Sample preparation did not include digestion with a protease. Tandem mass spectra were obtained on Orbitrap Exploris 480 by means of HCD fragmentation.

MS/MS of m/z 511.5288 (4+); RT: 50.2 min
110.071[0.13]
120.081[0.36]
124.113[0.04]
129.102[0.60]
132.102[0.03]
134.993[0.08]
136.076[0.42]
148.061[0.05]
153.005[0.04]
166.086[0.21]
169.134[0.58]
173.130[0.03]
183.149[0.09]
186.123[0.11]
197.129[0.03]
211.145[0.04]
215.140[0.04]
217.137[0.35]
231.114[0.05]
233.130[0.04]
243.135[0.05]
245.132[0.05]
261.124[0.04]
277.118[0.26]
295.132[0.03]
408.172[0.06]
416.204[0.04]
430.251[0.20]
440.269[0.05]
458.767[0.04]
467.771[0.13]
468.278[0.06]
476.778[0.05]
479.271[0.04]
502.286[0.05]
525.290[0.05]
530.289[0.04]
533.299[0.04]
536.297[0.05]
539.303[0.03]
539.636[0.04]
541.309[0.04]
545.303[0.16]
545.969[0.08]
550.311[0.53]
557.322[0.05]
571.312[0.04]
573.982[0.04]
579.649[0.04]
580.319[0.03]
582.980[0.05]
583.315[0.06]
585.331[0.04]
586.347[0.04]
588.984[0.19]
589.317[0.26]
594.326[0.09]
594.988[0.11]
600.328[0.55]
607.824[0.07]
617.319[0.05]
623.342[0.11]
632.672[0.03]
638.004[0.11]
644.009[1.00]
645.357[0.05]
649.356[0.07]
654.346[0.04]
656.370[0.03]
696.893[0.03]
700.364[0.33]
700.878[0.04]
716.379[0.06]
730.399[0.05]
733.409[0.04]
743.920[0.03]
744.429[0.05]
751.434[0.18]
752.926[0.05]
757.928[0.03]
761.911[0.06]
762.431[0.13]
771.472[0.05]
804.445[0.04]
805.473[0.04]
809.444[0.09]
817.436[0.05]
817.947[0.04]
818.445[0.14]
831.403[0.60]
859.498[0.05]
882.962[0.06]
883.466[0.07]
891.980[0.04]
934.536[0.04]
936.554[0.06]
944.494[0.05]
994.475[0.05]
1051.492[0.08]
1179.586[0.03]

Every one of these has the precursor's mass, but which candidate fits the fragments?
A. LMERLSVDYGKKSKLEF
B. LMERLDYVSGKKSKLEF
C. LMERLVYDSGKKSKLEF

Best fit: A
Count the b and y ions that match: 17 for A, 13 for B and 13 for C.

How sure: high, 99%
Peak identities:
mz,ion
644.009,y16^3
600.328,y15^3
550.311,y9^2
136.076,immonium Y
120.081,immonium F
217.137,a2
277.118,y2-H2O
166.086,y1
751.434,y6
818.445,b14^2
623.342,y5
186.123,internal GK
809.444,b14-H2O^2
545.969,b14^3
607.824,y10^2
936.554,y8
440.269,y7^2
730.399,b6
243.135,internal LE
245.132,b2
944.494,b8
557.322,y14^3
541.309,y9-H2O^2
700.878,y12^2
215.140,internal LE-CO
295.132,y2